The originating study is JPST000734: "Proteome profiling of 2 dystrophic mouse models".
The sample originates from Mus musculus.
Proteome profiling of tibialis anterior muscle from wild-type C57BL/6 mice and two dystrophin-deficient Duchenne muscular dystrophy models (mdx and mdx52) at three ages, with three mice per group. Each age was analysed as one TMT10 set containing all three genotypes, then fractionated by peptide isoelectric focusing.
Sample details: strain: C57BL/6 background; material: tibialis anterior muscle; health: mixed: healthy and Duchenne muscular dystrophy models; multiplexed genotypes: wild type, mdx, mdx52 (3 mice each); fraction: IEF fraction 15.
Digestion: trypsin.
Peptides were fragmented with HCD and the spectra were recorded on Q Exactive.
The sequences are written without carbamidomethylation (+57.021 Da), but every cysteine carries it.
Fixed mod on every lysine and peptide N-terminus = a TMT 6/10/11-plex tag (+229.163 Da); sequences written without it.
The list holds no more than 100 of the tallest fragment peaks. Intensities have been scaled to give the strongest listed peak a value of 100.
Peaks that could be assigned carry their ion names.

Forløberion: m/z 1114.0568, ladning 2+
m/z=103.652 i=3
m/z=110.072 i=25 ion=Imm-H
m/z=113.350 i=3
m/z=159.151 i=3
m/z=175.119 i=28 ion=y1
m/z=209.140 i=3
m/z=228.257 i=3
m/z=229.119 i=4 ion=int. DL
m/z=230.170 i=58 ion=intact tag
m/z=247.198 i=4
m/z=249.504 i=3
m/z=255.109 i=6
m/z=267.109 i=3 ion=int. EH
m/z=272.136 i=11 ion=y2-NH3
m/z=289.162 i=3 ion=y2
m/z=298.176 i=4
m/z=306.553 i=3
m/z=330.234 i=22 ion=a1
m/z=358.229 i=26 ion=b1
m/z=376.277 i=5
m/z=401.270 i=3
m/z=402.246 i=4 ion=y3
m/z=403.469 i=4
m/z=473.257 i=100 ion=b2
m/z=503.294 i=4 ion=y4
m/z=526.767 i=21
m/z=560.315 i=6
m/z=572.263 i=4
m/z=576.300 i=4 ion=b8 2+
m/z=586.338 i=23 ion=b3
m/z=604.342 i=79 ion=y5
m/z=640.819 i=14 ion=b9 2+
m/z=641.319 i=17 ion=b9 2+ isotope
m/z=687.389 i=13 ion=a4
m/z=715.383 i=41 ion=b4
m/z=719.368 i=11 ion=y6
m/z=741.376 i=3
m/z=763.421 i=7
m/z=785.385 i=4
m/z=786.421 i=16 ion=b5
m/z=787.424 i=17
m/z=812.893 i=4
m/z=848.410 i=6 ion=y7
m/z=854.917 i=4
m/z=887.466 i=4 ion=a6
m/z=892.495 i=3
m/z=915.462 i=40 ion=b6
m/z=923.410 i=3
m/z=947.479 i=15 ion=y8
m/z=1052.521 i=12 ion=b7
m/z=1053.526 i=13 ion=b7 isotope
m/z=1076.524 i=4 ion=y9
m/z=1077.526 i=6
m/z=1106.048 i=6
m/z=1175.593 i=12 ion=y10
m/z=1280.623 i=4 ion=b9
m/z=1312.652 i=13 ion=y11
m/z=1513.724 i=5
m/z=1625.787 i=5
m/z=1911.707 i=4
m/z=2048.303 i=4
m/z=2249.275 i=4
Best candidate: QDLEAEHVEVEDTTLNR, 99%
Modifications: only the fixed ones | Chemical formula: C90[13C]4H152N25[15N]O36 | Calculated mass: 2226.0967 Da | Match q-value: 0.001 | From protein: BolA-like protein 2 (Bola2, Q8BGS2)